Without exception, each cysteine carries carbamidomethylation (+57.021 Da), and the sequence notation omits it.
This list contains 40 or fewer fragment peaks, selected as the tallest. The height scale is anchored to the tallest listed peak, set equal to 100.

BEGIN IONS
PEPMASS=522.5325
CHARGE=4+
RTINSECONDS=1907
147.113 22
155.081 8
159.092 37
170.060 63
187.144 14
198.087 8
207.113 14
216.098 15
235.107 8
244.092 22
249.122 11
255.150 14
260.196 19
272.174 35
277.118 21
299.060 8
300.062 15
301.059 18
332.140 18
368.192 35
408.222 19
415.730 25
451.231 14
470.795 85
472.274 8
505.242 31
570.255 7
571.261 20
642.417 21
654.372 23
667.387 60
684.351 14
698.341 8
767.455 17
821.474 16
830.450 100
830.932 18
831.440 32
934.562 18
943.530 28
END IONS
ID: WIKPGAEQSFLYGNHVLK, probability 90%
Chemical formula: C99H147N25O25 | Error: +0.4 ppm | Intensity explained: 35% | Cleavages seen: 5 of 17 | Order taken from the database: W1-F10, G13-V16
Interpreted peaks:
y1	147.113
Imm-W	159.092
y2	260.196
a2	272.174
y7^2	415.730
y8^2	472.274
internal PGAEQS	570.255
y6	667.387
y7	830.450
y8	943.530

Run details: Species sampled: Homo sapiens. Recorded for this sample: run type: fraction series; strain: Hep3B; material: cells; health: hepatocellular carcinoma; method: Q Exactive, data-dependent LC-MS/MS; fraction: fraction 16. Ion dissociation was performed by HCD.